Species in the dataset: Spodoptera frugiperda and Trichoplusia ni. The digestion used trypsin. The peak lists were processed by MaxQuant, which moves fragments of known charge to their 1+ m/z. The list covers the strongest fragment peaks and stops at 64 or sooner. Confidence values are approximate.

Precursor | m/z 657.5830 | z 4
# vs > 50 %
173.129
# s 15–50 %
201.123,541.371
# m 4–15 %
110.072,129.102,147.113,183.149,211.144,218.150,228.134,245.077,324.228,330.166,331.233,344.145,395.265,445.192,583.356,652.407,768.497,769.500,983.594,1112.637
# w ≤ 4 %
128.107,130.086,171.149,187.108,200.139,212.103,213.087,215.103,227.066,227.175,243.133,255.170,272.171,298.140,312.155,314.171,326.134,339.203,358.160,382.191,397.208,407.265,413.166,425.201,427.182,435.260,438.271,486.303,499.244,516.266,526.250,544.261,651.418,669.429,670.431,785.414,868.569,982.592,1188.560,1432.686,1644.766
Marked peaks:
  272.171 y2
  486.303 y4
  583.356 y5
  785.414 y7
  382.191 b3
  1432.686 b12
  1644.766 b14
  110.072 H immonium
Peptide: IMHEVDELTHINPDVVSDPTLPR
P(correct): 0.90
Formula: C114H183N31O38S | Calculated mass: 2626.3061 Da | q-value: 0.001 | Precursor neutral mass: 2626.303 Da | Stretches of unproven order: I1-H3, E4-N12, P13-D14, S17-D18, T20-L21, P22-R23